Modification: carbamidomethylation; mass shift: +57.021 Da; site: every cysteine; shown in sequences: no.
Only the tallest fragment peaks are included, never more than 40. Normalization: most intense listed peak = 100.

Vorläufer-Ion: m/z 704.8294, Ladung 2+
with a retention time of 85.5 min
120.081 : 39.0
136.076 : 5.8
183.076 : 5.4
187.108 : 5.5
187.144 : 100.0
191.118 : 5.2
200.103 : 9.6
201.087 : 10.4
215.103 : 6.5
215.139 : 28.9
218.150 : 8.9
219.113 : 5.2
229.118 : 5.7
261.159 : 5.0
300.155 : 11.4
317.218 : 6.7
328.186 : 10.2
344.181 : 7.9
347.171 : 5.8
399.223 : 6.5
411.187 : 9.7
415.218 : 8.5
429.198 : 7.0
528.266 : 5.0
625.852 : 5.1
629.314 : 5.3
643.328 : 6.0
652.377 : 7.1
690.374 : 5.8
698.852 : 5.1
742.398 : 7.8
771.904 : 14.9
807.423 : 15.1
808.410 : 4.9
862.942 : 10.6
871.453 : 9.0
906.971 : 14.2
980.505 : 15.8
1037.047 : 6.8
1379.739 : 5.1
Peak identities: 261.159 [y2 +NK], 120.081 [F immonium]
Best hit: FGNVFFDSSFNK
Match probability: 0.60
Observed mass: 1407.644 Da

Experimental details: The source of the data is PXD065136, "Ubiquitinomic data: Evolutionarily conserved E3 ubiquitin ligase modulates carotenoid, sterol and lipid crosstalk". The sample was obtained from Phaffia rhodozyma. The study asks how the E3 ubiquitin ligase PTR1 regulates carotenoid, sterol and lipid metabolism in the astaxanthin-producing yeast Xanthophyllomyces dendrorhous. Ubiquitinated peptides from wild-type strain CBS 6938 cells were compared with those from a PTR1-disrupted mutant. Conditions of this sample: strain: CBS 6938; genotype: wild type; material: cells; time: 12 h culture; extract: K-ε-GG ubiquitin remnant peptide enrichment. Digestion of the proteins employed trypsin. Spectra from Q Exactive HF-X, fragmentation method HCD.